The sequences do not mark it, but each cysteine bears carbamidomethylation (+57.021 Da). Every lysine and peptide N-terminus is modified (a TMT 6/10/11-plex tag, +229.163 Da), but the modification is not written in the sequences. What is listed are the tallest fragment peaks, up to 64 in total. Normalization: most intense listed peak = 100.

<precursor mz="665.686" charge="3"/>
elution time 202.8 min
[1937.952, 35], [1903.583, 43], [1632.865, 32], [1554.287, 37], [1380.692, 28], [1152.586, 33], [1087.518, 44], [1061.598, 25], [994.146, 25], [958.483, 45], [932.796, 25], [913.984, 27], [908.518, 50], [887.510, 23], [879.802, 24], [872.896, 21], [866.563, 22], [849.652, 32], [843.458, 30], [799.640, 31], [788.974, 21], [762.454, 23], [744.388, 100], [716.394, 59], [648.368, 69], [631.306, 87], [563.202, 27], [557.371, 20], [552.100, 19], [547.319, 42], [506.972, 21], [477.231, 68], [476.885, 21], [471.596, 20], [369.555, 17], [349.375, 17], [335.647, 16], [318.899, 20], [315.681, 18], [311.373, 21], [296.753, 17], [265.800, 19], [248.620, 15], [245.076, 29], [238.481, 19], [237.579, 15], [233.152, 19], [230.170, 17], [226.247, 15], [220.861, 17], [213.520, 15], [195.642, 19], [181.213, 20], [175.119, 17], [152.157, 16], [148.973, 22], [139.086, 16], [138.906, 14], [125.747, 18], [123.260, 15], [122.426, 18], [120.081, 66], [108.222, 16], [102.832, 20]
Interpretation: SCPGIVDEFLTSVVSR
P(correct): 0.99
PTMs: only the fixed ones
Formula: C84[13C]4H144N21[15N]O28S
Share of listed intensity explained: 41%
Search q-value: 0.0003
Organism: Mytilus galloprovincialis
Precursor neutral mass: 1994.036 Da
Fragment annotation: 120.081: F immonium; 175.119: y1; 230.170: tag ion; 315.681: y6-H2O^2; 477.231: b2; 547.319: y5; 631.306: b4; 648.368: y6; 716.394: a5; 744.388: b5; 843.458: b6; 908.518: y8; 958.483: b7; 1087.518: b8; 1152.586: y10

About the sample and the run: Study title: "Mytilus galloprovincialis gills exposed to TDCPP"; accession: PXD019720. Origin (species): Mytilus galloprovincialis. Sample conditions: run type: fraction series; material: gills; mixed conditions: control, solvent control (acetone) and TDCPP 10 µg/L at 7 and 28 days; extract: high pH reversed-phase peptide fraction; fraction: fraction 6. Proteolytic enzyme: trypsin. These spectra were measured on LTQ Orbitrap Elite.